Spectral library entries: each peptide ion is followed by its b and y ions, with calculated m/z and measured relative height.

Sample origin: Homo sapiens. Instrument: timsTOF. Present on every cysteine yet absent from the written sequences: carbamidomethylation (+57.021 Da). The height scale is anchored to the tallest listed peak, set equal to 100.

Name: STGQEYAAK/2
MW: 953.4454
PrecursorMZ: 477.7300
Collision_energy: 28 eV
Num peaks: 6
289.187 45 y3
452.250 33 y4
581.293 55 y5
709.352 28 y6
766.373 100 y7
867.421 31 y8

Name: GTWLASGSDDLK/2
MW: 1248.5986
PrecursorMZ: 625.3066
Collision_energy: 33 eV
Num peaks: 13
260.197 69 y2
345.156 64 b3
375.224 63 y3
458.240 75 b4
529.277 53 b5
577.283 27 y5
616.309 16 b6
634.304 37 y6
673.330 25 b7
721.336 100 y7
792.373 66 y8
905.457 58 y9
1091.537 32 y10

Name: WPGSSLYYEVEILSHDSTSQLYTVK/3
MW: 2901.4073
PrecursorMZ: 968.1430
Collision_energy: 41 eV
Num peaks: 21
347.229 71 y3
510.292 38 y4
623.376 34 y5
628.309 32 b6
639.820 72 y11^2+
751.435 49 y6
838.467 65 y7
938.941 56 b16^2+
954.436 100 b8
974.997 51 y17^2+
982.457 23 b17^2+
1026.547 41 y9
1138.060 60 y19^2+
1140.526 96 b20^2+
1141.573 60 y10
1182.547 60 b10
1278.632 26 y11
1281.634 65 y22^2+
1310.145 72 y23^2+
1329.124 29 b23^2+
1537.757 49 b13

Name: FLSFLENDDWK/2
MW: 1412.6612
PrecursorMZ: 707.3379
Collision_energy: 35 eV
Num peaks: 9
261.160 54 b2
448.219 48 y3
495.260 64 b4
563.246 57 y4
677.289 72 y5
806.332 80 y6
919.416 60 y7
1066.484 37 y8
1153.516 100 y9

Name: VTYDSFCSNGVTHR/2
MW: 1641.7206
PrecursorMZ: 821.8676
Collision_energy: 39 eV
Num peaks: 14
312.178 38 y2
413.226 72 y3
479.214 66 b4
566.246 69 b5
569.315 81 y5
683.358 80 y6
713.314 45 b6
770.390 31 y7
930.421 100 y8
1077.489 71 y9
1131.441 38 b10
1164.521 41 y10
1279.548 36 y11
1442.612 23 y12

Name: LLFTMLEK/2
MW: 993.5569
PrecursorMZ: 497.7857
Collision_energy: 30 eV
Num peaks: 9
227.175 44 b2
276.155 38 y2
374.244 47 b3
389.239 80 y3
520.280 87 y4
606.332 56 b5
621.328 64 y5
768.396 100 y6
881.480 56 y7

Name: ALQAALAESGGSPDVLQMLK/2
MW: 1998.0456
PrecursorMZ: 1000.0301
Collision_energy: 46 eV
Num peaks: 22
313.187 44 b3
384.224 37 b4
391.237 73 y3
455.261 84 b5
519.296 51 y4
568.345 96 b6
632.380 23 y5
639.382 98 b7
731.448 47 y6
768.425 23 b8
855.457 44 b9
943.528 100 y8
1030.560 78 y9
1056.532 41 b12
1087.582 62 y10
1144.603 20 y11
1231.635 45 y12
1360.678 41 y13
1367.680 57 b15
1431.715 42 y14
1544.799 38 y15
1686.873 33 y17

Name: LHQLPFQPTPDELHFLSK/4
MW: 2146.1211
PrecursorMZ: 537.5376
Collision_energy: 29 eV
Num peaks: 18
251.150 48 b2
295.176 100 b5^2+
316.182 78 y5^2+
347.229 68 y3
379.209 49 b3
481.266 50 b8^2+
492.293 44 b4
494.297 57 y4
543.285 87 y9^2+
589.346 60 b5
593.809 69 y10^2+
631.356 24 y5
642.335 56 y11^2+
736.414 52 b6
744.440 43 y6
864.473 36 b7
988.510 54 y8
1085.563 49 y9

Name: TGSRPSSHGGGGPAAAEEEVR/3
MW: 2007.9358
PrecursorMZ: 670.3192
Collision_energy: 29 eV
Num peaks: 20
274.187 35 y2
462.718 47 b10^2+
519.739 51 b12^2+
600.286 79 y13^2+
603.784 39 b14^2+
639.303 35 b15^2+
661.315 15 y5
673.326 33 b7
674.821 24 b16^2+
732.352 14 y6
803.389 71 y7
804.374 23 y17^2+
810.385 75 b8
867.407 16 b9
868.385 58 b19^2+
874.427 35 y8
917.919 100 b20^2+
971.479 31 y9
1085.522 16 y11
1142.544 14 y12

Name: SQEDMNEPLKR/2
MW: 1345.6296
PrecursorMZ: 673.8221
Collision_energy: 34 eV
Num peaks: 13
303.214 30 y2
345.140 50 b3
416.298 37 y3
460.167 69 b4
513.351 68 y4
591.208 44 b5
642.393 94 y5
756.436 36 y6
834.293 34 b7
887.477 100 y7
931.346 57 b8
1002.504 43 y8
1131.546 57 y9

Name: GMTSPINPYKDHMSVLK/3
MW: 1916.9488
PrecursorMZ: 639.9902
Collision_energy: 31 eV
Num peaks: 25
260.197 69 y2
290.117 39 b3
359.265 22 y3
446.297 22 y4
474.202 13 b5
577.338 58 y5
587.286 24 b6
609.321 100 y10^2+
666.342 60 y11^2+
671.316 26 b12^2+
701.329 36 b7
714.397 32 y6
722.884 18 y12^2+
736.837 36 b13^2+
771.411 61 y13^2+
780.353 53 b14^2+
814.927 66 y14^2+
829.424 32 y7
865.451 27 y15^2+
886.429 49 b16^2+
957.519 17 y8
1089.540 12 b10
1120.582 50 y9
1217.635 31 y10
1331.678 14 y11

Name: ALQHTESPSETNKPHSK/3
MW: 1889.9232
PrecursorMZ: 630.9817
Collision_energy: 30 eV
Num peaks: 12
406.225 100 y7^2+
450.246 71 b4
551.294 51 b5
596.352 56 y5
606.304 94 y11^2+
670.826 59 y12^2+
710.394 45 y6
767.368 30 b7
789.879 99 y14^2+
811.442 55 y7
853.908 74 y15^2+
940.485 42 y8